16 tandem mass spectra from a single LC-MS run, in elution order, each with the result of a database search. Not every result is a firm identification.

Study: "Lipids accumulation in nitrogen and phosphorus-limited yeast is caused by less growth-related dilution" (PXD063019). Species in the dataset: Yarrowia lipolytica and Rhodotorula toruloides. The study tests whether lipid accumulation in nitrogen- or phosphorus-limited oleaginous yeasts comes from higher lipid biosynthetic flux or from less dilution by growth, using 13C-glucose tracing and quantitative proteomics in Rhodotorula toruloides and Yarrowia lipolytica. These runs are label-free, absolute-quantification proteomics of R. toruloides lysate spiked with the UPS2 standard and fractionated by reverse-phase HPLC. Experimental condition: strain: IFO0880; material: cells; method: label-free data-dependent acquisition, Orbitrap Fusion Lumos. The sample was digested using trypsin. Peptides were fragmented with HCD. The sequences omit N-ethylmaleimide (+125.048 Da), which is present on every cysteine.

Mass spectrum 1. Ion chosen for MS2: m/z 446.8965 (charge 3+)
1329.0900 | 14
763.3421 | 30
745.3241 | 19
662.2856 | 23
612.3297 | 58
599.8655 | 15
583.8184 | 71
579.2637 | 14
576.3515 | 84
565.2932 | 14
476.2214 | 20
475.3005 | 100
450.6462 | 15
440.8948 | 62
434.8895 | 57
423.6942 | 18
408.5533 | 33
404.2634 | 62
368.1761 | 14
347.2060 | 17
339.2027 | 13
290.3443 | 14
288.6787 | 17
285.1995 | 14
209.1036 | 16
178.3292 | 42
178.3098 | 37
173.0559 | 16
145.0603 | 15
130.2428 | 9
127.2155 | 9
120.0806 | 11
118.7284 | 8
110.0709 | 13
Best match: N[Deamidated]GFREGTTATRK - confident, 99%
Explained intensity: 67% | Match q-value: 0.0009 | Order not shown by the fragments: F3-R4, E5-G6, T10-K12
Peak assignments: {"immonium F": 120.0806, "a2": 145.0603, "b2": 173.0559, "y5²⁺": 288.6787, "y6²⁺": 339.2027, "y3": 404.2634, "y11³⁺": 408.5533, "b8-H2O²⁺": 423.6942, "parent-H2O³⁺": 440.8948, "y4": 475.3005, "b4": 476.2214, "y5": 576.3515, "y10²⁺": 583.8184, "y11²⁺": 612.3297, "b6": 662.2856, "b7-H2O": 745.3241, "b7": 763.3421}

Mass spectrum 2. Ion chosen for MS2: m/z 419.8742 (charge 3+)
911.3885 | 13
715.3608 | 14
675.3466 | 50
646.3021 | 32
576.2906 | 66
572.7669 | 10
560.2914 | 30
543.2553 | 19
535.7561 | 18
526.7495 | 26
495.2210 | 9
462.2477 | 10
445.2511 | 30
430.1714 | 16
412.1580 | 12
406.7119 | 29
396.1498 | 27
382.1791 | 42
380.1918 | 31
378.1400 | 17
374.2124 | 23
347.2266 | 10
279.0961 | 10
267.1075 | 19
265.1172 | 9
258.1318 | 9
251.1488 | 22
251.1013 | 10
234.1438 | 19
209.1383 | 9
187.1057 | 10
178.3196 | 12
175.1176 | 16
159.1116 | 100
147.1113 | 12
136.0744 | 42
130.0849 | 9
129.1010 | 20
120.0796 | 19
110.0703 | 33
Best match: SVEEHVMAGAAR isolated at M+1 - confident, 99%
Explained intensity: 44% | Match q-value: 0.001 | Order not shown by the fragments: S1-V2, H5-V6, G9-A11
Peak assignments: {"immonium H": 110.0703, "a2": 159.1116, "y1": 175.1176, "b2": 187.1057, "y4": 374.2124, "int(EEH-H2O)": 378.1400, "int(EEH)": 396.1498, "y8²⁺": 406.7119, "y5": 445.2511, "int(VEEH)": 495.2210, "y10-H2O²⁺": 526.7495, "y10²⁺": 535.7561, "y6": 576.2906}

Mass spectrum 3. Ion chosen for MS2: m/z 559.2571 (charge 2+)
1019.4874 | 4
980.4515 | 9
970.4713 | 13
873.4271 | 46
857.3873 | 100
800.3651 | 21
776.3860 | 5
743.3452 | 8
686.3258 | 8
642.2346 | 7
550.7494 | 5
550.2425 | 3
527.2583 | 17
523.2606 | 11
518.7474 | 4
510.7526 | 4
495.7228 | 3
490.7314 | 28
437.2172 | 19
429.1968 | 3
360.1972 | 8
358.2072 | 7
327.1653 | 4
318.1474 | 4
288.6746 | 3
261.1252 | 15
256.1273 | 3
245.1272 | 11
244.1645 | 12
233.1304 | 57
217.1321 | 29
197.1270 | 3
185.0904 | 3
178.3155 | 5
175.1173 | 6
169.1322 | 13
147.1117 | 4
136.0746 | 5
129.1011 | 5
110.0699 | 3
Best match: M[Oxidation]LGGGYYGQR - confident, 99%
Explained intensity: 54% | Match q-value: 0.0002 | Termini: one end was not made by the enzyme | Order not shown by the fragments: G8-Q9
Peak assignments: {"immonium Y": 136.0746, "y1": 175.1173, "b2-CH4SO": 197.1270, "a2": 233.1304, "b2": 261.1252, "b3": 318.1474, "y3": 360.1972, "y8²⁺": 429.1968, "y4": 523.2606, "parent-CH4SO²⁺": 527.2583, "y5": 686.3258, "y6": 743.3452, "y7": 800.3651, "y8": 857.3873, "y9": 970.4713}

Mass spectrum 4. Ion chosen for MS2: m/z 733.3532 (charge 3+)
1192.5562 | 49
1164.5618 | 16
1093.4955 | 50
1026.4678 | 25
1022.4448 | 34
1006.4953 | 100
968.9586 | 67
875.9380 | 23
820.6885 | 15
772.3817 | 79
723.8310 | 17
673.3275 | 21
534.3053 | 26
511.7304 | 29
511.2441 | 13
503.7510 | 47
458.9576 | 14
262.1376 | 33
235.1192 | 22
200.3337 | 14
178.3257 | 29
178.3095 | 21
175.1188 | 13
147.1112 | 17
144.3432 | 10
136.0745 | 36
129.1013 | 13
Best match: RGSSIGN[Deamidated]GYEAVPHPQVADDK - likely, 80%
Peak assignments: {"y1-H2O": 129.1013, "immonium Y": 136.0745, "y1": 147.1112, "int(PH)": 235.1192, "y2": 262.1376, "y9²⁺": 503.7510, "b10²⁺": 511.7304, "b7": 673.3275, "y7": 772.3817, "b17²⁺": 875.9380, "b19²⁺": 968.9586, "y9": 1006.4953, "b10": 1022.4448, "b20²⁺": 1026.4678, "b11": 1093.4955, "a12": 1164.5618, "b12": 1192.5562}

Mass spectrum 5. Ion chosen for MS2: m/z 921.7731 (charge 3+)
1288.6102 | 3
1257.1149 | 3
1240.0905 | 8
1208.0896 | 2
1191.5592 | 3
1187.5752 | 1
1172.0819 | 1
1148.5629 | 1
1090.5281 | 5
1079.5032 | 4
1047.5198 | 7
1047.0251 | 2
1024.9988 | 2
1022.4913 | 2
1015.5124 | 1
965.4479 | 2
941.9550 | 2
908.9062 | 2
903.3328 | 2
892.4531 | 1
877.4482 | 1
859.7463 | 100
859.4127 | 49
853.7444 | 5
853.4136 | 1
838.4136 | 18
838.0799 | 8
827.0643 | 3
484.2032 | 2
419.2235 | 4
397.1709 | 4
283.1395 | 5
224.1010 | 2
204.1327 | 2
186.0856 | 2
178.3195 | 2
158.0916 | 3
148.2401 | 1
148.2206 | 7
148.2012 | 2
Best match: NAPPSDSPLYRPPSSM[Oxidation]GGSSILDSQGK isolated at M+2 - probable, 85%
Explained intensity: 72% | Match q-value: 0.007 | Order not shown by the fragments: N1-A2, S5-D6, P8-L9, Y10-D23, S24-Q25, G26-K27
Peak assignments: {"a2": 158.0916, "b2": 186.0856, "y2": 204.1327, "b3": 283.1395, "y4": 419.2235, "y24³⁺": 827.0643, "y25³⁺": 859.4127, "y25³⁺ isotope": 859.7463, "y18²⁺": 941.9550, "y20²⁺": 1047.0251, "y20²⁺ isotope": 1047.5198, "y21²⁺": 1090.5281, "y23²⁺": 1191.5592, "y24-CH4SO²⁺": 1208.0896, "y24²⁺": 1240.0905, "y25²⁺": 1288.6102}

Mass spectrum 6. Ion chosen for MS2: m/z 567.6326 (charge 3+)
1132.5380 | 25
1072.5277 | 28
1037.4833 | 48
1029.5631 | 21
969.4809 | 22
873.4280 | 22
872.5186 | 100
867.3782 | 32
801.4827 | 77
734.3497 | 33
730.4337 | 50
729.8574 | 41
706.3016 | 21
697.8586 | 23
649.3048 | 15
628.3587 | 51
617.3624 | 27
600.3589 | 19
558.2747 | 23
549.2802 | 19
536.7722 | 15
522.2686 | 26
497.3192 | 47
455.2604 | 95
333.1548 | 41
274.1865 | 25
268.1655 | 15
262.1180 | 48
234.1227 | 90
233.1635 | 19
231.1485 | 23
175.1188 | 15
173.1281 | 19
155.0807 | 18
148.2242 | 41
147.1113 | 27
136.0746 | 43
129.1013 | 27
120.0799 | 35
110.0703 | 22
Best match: RIVQMPDEYLPPNK isolated at M+1 - probable, 90%
Explained intensity: 27% | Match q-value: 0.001 | Order not shown by the fragments: R1-Q4, P6-E8, P11-N13
Peak assignments: {"y1-H2O": 129.1013, "immonium Y": 136.0746, "y1": 147.1113, "y4": 455.2604, "b4": 497.3192, "y9²⁺": 536.7722, "b5": 628.3587, "b8": 969.4809, "y9": 1072.5277, "b9": 1132.5380}

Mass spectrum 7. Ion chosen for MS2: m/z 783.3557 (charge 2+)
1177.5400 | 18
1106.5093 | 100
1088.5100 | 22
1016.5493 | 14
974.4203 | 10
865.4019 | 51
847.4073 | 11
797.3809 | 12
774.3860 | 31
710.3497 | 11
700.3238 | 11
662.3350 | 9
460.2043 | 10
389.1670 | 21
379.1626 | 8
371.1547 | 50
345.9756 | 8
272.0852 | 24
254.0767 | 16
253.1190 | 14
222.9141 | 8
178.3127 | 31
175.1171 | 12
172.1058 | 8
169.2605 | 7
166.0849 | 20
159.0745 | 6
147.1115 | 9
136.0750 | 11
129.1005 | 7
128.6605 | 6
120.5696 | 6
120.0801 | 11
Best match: DSSVAPGSPGGSVASGSF - probable, 90%
Explained intensity: 62% | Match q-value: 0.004 | Termini: one end was not made by the enzyme | Order not shown by the fragments: D1-V4, P6-S8, P9-G16
Peak assignments: {"immonium F": 120.0801, "int(AS)": 159.0745, "y1": 166.0849, "y2": 253.1190, "b3-H2O": 272.0852, "b4-H2O": 371.1547, "y4-H2O": 379.1626, "b4": 389.1670, "b5": 460.2043, "y10-H2O": 847.4073, "y10": 865.4019, "y13-H2O": 1088.5100, "y13": 1106.5093, "y14": 1177.5400}

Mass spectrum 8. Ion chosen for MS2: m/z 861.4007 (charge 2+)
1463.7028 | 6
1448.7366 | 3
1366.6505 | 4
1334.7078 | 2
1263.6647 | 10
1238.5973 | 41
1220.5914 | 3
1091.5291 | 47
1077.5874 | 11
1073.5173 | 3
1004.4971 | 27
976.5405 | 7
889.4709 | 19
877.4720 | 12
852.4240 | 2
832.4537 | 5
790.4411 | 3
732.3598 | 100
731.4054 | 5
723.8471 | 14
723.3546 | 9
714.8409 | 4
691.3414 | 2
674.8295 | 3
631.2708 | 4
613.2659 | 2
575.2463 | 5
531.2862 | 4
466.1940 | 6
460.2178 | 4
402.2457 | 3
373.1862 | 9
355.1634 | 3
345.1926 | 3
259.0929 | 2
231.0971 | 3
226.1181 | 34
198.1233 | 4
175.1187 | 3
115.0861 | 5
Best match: EEPQFSN[Deamidated]GTSLENLR - confident, 99%
Explained intensity: 85% | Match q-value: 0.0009 | Order not shown by the fragments: S10-L11, N13-L14
Peak assignments: {"y1": 175.1187, "int(PQ-CO)": 198.1233, "int(PQ)": 226.1181, "a2": 231.0971, "b2": 259.0929, "int(EPQ)": 355.1634, "int(PQF)": 373.1862, "y3": 402.2457, "int(PQFS)": 460.2178, "b4-H2O": 466.1940, "y4": 531.2862, "int(PQFSN[Deamidated])": 575.2463, "b5-H2O": 613.2659, "b5": 631.2708, "y12-H2O²⁺": 674.8295, "y13-H2O²⁺": 723.3546, "y13-NH3²⁺": 723.8471, "y6": 731.4054, "y13²⁺": 732.3598, "y7": 832.4537, "y8": 889.4709, "y9": 1004.4971, "y10-H2O": 1073.5173, "y10": 1091.5291, "y11-H2O": 1220.5914, "y11": 1238.5973, "y12": 1366.6505, "y13": 1463.7028}

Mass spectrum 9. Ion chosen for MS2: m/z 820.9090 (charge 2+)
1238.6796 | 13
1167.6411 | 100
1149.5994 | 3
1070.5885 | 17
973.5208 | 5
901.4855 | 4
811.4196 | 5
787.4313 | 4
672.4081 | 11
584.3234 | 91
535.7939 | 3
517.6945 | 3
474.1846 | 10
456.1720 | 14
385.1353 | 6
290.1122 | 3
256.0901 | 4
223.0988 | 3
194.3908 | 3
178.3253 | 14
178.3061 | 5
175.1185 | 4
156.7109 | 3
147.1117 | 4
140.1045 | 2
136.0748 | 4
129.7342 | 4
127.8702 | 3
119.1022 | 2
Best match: N[Deamidated]GTEAPPSVDGLEVVR - probable, 90%
Explained intensity: 80% | Order not shown by the fragments: N1-E4, P7-V9, G11-V15
Peak assignments: {"y1": 175.1185, "b3-H2O": 256.0901, "b4-H2O": 385.1353, "b5-H2O": 456.1720, "b5": 474.1846, "y10²⁺": 535.7939, "y11²⁺": 584.3234, "y6": 672.4081, "y7": 787.4313, "y10": 1070.5885, "y11": 1167.6411, "y12": 1238.6796}

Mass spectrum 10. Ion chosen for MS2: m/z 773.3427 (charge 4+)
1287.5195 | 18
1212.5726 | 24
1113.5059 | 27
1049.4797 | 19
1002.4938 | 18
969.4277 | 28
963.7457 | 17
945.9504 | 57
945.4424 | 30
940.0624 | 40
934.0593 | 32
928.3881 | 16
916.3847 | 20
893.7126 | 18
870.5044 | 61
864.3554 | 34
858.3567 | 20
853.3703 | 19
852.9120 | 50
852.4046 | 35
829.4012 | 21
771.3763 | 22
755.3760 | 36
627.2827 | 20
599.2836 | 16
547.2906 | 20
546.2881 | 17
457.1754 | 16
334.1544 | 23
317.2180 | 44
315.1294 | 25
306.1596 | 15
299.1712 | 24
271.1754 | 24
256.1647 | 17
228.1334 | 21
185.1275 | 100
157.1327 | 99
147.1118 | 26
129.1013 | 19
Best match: LAAGVAADVGHCNTPSTCVGYGPENDGLK + an aluminium ion in place of three protons (+23.958 Da) (site open) - possible, 40%
Peak assignments: {"y1-H2O": 129.1013, "y1": 147.1118, "a2": 157.1327, "b2": 185.1275, "int(AGV)": 228.1334, "b3": 256.1647, "int(AAGV)": 299.1712, "y3": 317.2180, "y5": 546.2881, "y8": 853.3703, "y24³⁺": 893.7126, "y27³⁺": 969.4277}

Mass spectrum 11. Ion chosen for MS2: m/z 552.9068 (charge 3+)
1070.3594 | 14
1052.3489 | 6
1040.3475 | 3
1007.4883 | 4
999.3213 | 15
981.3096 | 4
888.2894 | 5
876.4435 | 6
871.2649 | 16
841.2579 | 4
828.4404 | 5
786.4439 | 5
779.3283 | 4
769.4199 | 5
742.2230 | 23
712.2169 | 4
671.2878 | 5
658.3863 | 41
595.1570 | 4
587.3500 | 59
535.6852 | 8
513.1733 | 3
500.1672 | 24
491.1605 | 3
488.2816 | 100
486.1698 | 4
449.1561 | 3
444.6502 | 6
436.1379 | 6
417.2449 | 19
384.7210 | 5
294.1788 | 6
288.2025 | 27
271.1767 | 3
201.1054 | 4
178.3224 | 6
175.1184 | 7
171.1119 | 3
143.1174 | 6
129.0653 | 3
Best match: VSEPEFEQAVAEIR, carrying an iron(III) ion in place of three protons (+52.911 Da) at an undetermined site - probable, 90%
Peak assignments: {"int(AV-CO)": 143.1174, "int(AV)": 171.1119, "y1": 175.1184, "y2-NH3": 271.1767, "y2": 288.2025, "y5²⁺": 294.1788, "y7-H2O²⁺": 384.7210, "y3": 417.2449, "y4": 488.2816, "y5": 587.3500, "b5": 595.1570, "y6": 658.3863, "y11²⁺": 671.2878, "b6": 742.2230, "y7-NH3": 769.4199, "y13²⁺": 779.3283, "y7": 786.4439, "b7": 871.2649, "b8-H2O": 981.3096, "b8": 999.3213, "b9-H2O": 1052.3489, "b9": 1070.3594}

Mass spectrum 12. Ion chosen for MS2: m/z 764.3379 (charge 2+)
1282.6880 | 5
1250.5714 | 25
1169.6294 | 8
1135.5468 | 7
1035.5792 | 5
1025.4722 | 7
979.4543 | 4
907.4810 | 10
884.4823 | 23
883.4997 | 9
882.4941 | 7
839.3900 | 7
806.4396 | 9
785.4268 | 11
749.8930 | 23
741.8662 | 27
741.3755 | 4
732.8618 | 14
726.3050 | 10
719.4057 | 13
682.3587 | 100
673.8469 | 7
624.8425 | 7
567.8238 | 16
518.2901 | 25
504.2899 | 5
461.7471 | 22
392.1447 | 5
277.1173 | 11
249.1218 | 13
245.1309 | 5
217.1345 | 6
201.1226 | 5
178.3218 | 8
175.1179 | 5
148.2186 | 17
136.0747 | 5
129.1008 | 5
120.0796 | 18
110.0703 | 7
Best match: FEDCTSPNTFLK isolated at M+1 - likely, 80%
Peak assignments: {"immonium F": 120.0796, "y1-H2O": 129.1008, "a2": 249.1218, "b2": 277.1173, "b3": 392.1447, "y6": 719.4057, "y7": 806.4396, "y8": 907.4810, "y9": 1135.5468, "y10": 1250.5714}

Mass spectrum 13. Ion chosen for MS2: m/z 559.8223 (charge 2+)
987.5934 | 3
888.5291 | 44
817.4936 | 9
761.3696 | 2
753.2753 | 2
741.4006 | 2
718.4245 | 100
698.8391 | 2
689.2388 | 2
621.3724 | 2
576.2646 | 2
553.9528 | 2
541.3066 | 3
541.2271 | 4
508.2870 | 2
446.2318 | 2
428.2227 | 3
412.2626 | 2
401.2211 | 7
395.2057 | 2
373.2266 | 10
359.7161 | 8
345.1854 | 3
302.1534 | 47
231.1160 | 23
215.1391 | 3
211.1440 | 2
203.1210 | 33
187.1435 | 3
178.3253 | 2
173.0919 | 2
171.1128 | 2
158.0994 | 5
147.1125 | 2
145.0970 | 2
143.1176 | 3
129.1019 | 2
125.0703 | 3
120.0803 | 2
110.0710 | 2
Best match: MVAVPLIYGR - confident, 99%
Explained intensity: 84% | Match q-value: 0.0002 | Termini: one end was not made by the enzyme | Order not shown by the fragments: Y8-R10
Peak assignments: {"int(VA-CO)": 143.1176, "int(VA)": 171.1128, "a2": 203.1210, "int(PL)": 211.1440, "b2": 231.1160, "b3": 302.1534, "y6²⁺": 359.7161, "a4": 373.2266, "y3": 395.2057, "b4": 401.2211, "y4": 508.2870, "y5": 621.3724, "y6": 718.4245, "y7": 817.4936, "y8": 888.5291, "y9": 987.5934}

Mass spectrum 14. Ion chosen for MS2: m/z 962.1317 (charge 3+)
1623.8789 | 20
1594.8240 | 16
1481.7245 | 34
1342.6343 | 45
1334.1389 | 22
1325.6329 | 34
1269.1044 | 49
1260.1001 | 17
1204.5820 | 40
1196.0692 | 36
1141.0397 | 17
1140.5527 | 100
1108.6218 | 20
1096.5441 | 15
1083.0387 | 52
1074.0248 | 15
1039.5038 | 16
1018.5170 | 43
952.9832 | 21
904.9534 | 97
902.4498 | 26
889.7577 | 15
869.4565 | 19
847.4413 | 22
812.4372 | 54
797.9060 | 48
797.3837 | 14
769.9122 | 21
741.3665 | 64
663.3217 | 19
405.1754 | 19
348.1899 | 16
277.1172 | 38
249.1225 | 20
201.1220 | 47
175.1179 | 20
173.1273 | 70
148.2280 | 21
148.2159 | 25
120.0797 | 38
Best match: SIFEQDENIDVIGVTQGHGFEGVTHR - confident, 99%
Explained intensity: 79% | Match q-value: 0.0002 | Termini: one end was not made by the enzyme | Order not shown by the fragments: S1-I2, N8-I9, G13-V14, T15-G17, G19-H25
Peak assignments: {"immonium F": 120.0797, "a2": 173.1273, "y1": 175.1179, "b2": 201.1220, "int(FE-CO)": 249.1225, "int(FE)": 277.1172, "b3": 348.1899, "int(FEQ)": 405.1754, "y12²⁺": 663.3217, "y14²⁺": 741.3665, "y15²⁺": 797.9060, "y16²⁺": 847.4413, "y8": 902.4498, "y17²⁺": 904.9534, "y18-NH3²⁺": 952.9832, "y19²⁺": 1018.5170, "y9": 1039.5038, "y20-H2O²⁺": 1074.0248, "y20²⁺": 1083.0387, "y21²⁺": 1140.5527, "y22-NH3²⁺": 1196.0692, "y22²⁺": 1204.5820, "y23-H2O²⁺": 1260.1001, "y23²⁺": 1269.1044, "y12": 1325.6329, "y24²⁺": 1342.6343, "y14": 1481.7245}

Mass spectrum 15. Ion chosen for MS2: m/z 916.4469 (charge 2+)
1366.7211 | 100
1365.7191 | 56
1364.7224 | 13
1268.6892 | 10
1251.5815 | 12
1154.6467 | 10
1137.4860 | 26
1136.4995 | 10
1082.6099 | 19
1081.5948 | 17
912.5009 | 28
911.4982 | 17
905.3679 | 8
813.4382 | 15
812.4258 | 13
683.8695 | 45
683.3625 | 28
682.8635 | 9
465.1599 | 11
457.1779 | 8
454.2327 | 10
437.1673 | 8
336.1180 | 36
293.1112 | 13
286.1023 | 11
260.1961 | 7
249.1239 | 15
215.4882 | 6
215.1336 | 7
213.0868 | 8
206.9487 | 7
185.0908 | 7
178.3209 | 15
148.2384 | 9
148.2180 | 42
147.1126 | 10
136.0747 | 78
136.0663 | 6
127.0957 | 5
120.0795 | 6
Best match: DGYEPDAGIVNFYQLK isolated at M+3 - probable, 90%
Explained intensity: 63% | Order not shown by the fragments: D1-Y3, P5-A7, G8-I9, N11-Q14
Peak assignments: {"immonium F": 120.0795, "immonium Y": 136.0747, "y1": 147.1126, "y2": 260.1961, "b3": 336.1180, "a4": 437.1673, "b4": 465.1599, "y12²⁺": 682.8635, "y12²⁺ isotope": 683.3625, "y12²⁺ 2nd isotope": 683.8695, "y6": 812.4258, "y7": 911.4982, "y7 isotope": 912.5009, "y9": 1081.5948, "y12": 1364.7224, "y12 isotope": 1365.7191, "y12 2nd isotope": 1366.7211}

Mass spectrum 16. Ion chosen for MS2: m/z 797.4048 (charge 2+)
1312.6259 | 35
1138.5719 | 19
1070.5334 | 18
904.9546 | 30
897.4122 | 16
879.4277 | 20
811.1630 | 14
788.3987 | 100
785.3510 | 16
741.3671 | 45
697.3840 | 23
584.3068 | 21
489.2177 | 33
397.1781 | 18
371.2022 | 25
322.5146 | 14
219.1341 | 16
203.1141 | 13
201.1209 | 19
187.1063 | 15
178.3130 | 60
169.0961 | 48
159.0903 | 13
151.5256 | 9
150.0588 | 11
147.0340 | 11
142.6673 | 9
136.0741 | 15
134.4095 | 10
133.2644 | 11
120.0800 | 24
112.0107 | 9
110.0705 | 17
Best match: PAISSQIM[Oxidation]ELHHSK - possible, 45%; or PAISSQIMELH[Oxidation]HSK - unlikely, 30%
The site of the modification is ambiguous.
Peak assignments (best match): {"immonium H": 110.0705, "b2": 169.0961, "int(IS)": 201.1209, "y3": 371.2022, "b6": 584.3068, "b7": 697.3840, "parent-H2O²⁺": 788.3987, "y7": 897.4122, "y9": 1138.5719, "y11": 1312.6259}